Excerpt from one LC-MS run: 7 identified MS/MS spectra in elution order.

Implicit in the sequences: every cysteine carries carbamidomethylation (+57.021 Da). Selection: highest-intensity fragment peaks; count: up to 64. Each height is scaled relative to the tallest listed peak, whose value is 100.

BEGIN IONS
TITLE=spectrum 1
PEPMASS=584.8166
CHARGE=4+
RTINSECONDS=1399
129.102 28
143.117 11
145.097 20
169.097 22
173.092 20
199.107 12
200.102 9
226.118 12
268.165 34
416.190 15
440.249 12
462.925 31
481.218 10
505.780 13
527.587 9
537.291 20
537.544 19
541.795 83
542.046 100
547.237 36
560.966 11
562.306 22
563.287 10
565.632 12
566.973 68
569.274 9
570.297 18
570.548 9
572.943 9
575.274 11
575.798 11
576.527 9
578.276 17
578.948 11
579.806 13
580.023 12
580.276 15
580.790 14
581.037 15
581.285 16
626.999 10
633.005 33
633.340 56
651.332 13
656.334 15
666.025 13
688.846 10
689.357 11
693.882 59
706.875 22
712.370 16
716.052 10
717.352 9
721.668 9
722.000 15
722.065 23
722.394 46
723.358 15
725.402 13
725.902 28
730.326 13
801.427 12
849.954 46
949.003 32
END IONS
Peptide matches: {"TAPAVPTPGSAPTGSKKPIGSEASK": "probable, 90%"}
Modifications: none; Share of listed intensity explained: 54%; Bond coverage: 7 of 24
Marked peaks:
542.046,y(23)++++ M+1
541.795,y(23)++++
566.973,y(18)+++
693.882,y(14)++
633.340,y(20)+++ M+1
849.954,y(18)++
722.394,y(23)+++ M+1
268.165,int(PAV)
633.005,y(20)+++
949.003,y(20)++
462.925,y(14)+++
129.102,y(1)-H2O+
722.065,y(23)+++
145.097,a(2)+
173.092,b(2)+
578.276,y(6)+
666.025,y(21)+++
801.427,y(17)++
440.249,b(5)+

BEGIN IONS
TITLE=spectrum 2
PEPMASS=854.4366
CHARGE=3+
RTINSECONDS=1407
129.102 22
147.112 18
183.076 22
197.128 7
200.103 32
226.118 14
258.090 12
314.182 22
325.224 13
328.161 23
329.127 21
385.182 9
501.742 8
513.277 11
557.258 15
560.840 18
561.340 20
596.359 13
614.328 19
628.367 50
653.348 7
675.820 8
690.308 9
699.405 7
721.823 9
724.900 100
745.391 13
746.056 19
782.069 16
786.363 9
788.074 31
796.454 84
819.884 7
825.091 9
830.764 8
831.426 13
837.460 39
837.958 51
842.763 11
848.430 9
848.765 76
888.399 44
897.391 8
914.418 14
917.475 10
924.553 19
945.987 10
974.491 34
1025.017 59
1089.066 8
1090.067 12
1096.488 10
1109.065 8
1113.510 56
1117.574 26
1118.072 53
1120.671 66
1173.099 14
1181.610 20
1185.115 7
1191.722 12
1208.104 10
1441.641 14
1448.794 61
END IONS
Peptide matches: {"AQQGKTGGCPQPCAPVKPAPPSSLK": "secure, 99%"}
Modifications: only the fixed ones; Share of listed intensity explained: 88%; Bond coverage: 17 of 24
Marked peaks:
724.900,y(14)++
796.454,y(8)+
848.765,precursor-NH3+++
1120.671,y(11)+
1448.794,y(14)+
1025.017,y(20)++
1113.510,b(11)+
1118.072,y(22)++ M+1
837.958,y(16)++ M+1
628.367,y(6)+
888.399,b(9)+
837.460,y(16)++
974.491,y(19)++
200.103,b(2)+
788.074,y(23)+++
1117.574,y(22)++
328.161,b(3)+
129.102,y(1)-H2O+
183.076,b(2)-NH3+
314.182,int(QGK)
329.127,int(PCA)
561.340,y(11)++ M+1
1181.610,y(23)++
924.553,y(9)+
614.328,b(6)+
560.840,y(11)++
147.112,y(1)+
557.258,b(11)++
1173.099,y(23)-NH3++
226.118,int(PQ)
1441.641,b(14)+
325.224,int(PVK)
596.359,y(12)++
258.090,int(CP)
1191.722,y(12)+
513.277,b(5)+
1208.104,b(24)++
945.987,y(18)++
917.475,y(17)++
1096.488,b(11)-NH3+
385.182,b(4)+
848.430,precursor-H2O+++
1109.065,y(22)-NH3++
830.764,y(24)+++
1089.066,y(21)++
197.128,int(PV)
699.405,y(7)+
653.348,int(PCAPVK)

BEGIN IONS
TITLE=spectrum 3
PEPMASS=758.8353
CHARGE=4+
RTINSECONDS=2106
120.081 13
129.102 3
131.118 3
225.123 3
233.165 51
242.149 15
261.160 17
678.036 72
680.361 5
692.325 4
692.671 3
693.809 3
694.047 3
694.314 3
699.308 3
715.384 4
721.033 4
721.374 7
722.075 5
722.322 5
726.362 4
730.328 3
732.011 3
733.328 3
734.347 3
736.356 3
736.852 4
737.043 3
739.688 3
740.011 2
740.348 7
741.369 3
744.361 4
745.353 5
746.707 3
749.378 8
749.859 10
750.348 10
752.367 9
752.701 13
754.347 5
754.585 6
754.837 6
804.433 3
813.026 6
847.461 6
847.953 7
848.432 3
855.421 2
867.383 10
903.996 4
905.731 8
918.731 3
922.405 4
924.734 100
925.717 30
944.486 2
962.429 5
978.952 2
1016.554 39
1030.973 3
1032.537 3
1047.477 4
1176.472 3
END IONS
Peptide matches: {"FIGDYDEVHLHCAVSLCDSEKYSCK": "probable, 90%"}
Modifications: only the fixed ones; Share of listed intensity explained: 43%; Bond coverage: 9 of 24
Marked peaks:
924.734,y(23)+++
233.165,a(2)+
261.160,b(2)+
120.081,imm. F
867.383,y(21)+++
905.731,y(22)+++
754.585,precursor-NH3++++
754.837,precursor-NH3++++ M+1
813.026,y(20)+++
722.075,y(24)++++
754.347,precursor-H2O++++
962.429,y(24)+++
722.322,y(24)++++ M+1
1047.477,y(17)++
922.405,y(15)++
129.102,y(1)-H2O+
1176.472,y(9)+
978.952,y(16)++

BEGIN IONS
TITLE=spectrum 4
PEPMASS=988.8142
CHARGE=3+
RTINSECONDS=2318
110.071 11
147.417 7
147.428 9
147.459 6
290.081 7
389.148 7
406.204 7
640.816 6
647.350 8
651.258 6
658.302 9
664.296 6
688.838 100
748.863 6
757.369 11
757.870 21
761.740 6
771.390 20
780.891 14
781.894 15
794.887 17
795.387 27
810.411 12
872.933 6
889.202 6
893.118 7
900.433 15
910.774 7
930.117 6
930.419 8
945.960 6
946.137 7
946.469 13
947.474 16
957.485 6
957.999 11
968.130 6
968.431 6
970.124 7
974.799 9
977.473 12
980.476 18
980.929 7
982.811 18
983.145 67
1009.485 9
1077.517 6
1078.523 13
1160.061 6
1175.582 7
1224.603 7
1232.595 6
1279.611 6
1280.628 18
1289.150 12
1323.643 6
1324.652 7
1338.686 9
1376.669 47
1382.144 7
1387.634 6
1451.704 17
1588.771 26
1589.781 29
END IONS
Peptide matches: {"ECVLNYRFQLQHPGFQHYLQSSGR": "probable, 90%"}
Modifications: only the fixed ones; Share of listed intensity explained: 55%; Bond coverage: 10 of 23
Marked peaks:
688.838,y(12)++
983.145,precursor-NH3+++
1376.669,y(12)+
1589.781,b(12)+ M+1
795.387,b(12)++ M+1
1588.771,b(12)+
982.811,precursor-H2O+++
794.887,b(12)++
1451.704,b(11)+
947.474,y(8)+
810.411,y(7)+
757.369,y(13)++
110.071,imm. H
1009.485,b(16)++
647.350,y(6)+
290.081,b(2)+
389.148,b(3)+
1324.652,b(10)+ M+1
406.204,y(4)+
1279.611,y(11)+
1323.643,b(10)+
748.863,y(13)-NH3++

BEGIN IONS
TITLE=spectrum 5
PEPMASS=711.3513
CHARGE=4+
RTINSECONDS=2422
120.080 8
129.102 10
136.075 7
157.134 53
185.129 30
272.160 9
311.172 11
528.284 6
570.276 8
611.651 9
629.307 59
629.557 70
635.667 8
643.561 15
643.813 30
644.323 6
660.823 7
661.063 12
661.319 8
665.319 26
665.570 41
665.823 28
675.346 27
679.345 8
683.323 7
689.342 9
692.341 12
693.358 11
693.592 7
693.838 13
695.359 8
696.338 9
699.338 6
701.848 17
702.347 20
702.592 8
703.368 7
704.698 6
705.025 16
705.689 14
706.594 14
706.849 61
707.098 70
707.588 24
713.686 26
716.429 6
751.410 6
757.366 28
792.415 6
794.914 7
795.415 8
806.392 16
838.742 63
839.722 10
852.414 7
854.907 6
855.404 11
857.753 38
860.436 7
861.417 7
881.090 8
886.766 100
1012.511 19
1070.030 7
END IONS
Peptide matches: {"ALSGPFMDPTQDQRSTEHQLVSLER": "probable, 90%"}
Modifications: none; Share of listed intensity explained: 61%; Bond coverage: 10 of 24
Marked peaks:
886.766,y(23)+++
707.098,precursor-NH3++++
838.742,y(21)+++
706.849,precursor-H2O++++
157.134,a(2)+
665.570,y(23)++++ M+1
857.753,y(22)+++
185.129,b(2)+
643.813,y(22)++++ M+1
757.366,y(19)+++
665.823,y(23)++++ M+2
675.346,y(17)+++
713.686,y(18)+++
665.319,y(23)++++
1012.511,y(17)++
806.392,y(20)+++
643.561,y(22)++++
693.838,y(24)++++ M+1
311.172,b(4)-H2O+
272.160,b(3)+
120.080,imm. F
1070.030,y(18)++
693.592,y(24)++++
716.429,y(6)+
528.284,y(13)+++

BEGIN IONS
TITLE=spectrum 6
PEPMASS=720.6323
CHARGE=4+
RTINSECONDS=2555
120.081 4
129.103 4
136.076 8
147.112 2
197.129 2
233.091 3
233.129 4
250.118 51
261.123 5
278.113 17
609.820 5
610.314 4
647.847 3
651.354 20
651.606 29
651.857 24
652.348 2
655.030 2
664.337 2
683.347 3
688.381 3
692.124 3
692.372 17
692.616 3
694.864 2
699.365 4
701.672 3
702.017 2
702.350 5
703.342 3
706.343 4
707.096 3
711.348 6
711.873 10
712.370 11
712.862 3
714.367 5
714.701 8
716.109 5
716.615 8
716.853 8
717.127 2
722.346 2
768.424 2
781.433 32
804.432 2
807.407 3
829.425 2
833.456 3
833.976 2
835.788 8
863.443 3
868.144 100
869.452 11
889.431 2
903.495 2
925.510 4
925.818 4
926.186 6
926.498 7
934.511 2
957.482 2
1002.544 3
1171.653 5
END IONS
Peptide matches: {"NYPYPQLHFLALQGLNPSRHTSAVR": "probable, 90%"}
Modifications: none; Share of listed intensity explained: 70%; Bond coverage: 9 of 24
Marked peaks:
868.144,y(23)+++
250.118,a(2)+
781.433,y(21)+++
651.606,y(23)++++ M+1
651.857,y(23)++++ M+2
651.354,y(23)++++
278.113,b(2)+
712.370,y(13)++ M+1
869.452,b(23)+++
711.873,y(13)++
136.076,imm. Y
835.788,y(22)+++
926.498,b(16)-H2O++
1171.653,y(21)++
261.123,int(YP)
925.510,y(17)-NH3++
120.081,imm. F
233.129,int(YP-CO)
647.847,y(12)++
1002.544,y(18)++
692.124,y(24)++++
652.348,y(6)-H2O+
768.424,y(14)++
664.337,b(11)-NH3++

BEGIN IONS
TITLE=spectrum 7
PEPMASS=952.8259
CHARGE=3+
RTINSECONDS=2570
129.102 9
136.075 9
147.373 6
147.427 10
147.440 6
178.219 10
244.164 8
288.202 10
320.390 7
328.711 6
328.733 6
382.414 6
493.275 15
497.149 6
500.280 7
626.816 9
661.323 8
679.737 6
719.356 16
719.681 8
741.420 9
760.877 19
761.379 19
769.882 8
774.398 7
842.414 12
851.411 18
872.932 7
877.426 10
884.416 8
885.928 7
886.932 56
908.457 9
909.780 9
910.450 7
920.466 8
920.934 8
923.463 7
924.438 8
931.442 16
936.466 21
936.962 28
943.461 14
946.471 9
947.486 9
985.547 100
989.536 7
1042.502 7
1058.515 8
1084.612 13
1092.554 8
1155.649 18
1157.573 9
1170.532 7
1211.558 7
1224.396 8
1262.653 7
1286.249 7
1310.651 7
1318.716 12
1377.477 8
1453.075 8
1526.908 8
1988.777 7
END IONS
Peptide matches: {"MTPVRMQHSLAGQTYAVPFIQPDLR": "probable, 90%"}
Modifications: none; Share of listed intensity explained: 54%; Bond coverage: 9 of 24
Marked peaks:
985.547,y(8)+
886.932,b(16)++
936.962,b(17)++ M+1
936.466,b(17)++
761.379,b(14)-NH3++
760.877,b(14)-H2O++
851.411,b(15)++
1155.649,y(10)+
719.356,b(13)++
493.275,y(8)++
1084.612,y(9)+
1318.716,y(11)+
842.414,b(15)-H2O++
288.202,y(2)+
626.816,b(11)++
741.420,y(6)+
136.075,imm. Y
1058.515,b(19)++
769.882,b(14)++
500.280,y(4)+

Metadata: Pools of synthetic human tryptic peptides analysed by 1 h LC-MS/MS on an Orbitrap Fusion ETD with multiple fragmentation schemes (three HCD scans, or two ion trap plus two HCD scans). Conditions of this sample: run type: standard. MS/MS fragmentation: HCD. Material: synthetic peptides.